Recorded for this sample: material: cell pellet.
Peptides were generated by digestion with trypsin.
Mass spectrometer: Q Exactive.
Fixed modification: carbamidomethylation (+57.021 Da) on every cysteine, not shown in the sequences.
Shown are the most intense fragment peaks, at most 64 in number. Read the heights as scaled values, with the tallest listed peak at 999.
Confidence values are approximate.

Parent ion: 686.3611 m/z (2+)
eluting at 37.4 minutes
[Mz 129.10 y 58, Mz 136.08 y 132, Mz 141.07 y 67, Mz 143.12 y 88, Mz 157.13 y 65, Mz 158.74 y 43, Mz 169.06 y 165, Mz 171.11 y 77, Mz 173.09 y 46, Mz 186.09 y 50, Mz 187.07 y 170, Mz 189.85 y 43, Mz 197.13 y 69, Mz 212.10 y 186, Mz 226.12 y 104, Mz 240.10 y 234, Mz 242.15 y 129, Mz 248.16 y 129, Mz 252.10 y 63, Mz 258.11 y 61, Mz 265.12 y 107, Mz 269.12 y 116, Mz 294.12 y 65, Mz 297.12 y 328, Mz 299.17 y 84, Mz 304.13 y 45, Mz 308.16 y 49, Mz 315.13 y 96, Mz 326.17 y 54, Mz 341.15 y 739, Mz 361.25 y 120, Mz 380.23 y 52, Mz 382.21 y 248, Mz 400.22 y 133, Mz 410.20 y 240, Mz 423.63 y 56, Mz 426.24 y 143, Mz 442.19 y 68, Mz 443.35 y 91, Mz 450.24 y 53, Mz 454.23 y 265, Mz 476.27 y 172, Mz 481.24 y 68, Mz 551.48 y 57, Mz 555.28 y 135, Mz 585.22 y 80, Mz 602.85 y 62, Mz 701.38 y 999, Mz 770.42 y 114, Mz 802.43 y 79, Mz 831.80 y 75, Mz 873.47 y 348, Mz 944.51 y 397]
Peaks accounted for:
248.16 y2 +TK
361.25 y3 +I
476.27 y4 +D
701.38 y6 +PQ
802.43 y7 +T
873.47 y8 +A
944.51 y9 +A
187.07 b2 +EG
258.11 b3 +A
315.13 b4 +G
129.10 y1-H2O
169.06 b2-H2O
240.10 b3-H2O
297.12 b4-H2O
410.20 b5-H2O
481.24 b6-H2O
143.12 int GL-CO
171.11 int GL
173.09 int AT
186.09 int GAG
226.12 int PQ
242.15 int AGL
299.17 int GAGL
341.15 int PQD
442.19 int TPQD
454.23 int PQDI
555.28 int PQDIT
Proposed peptides:
  EGAGLAATPQDITK (99%)
Mods: none
Monoisotopic mass: 1370.7042 Da
Precursor mass error: +2.5 ppm
Bonds covered: 10 of 13
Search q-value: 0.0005
Precursor neutral mass: 1370.708 Da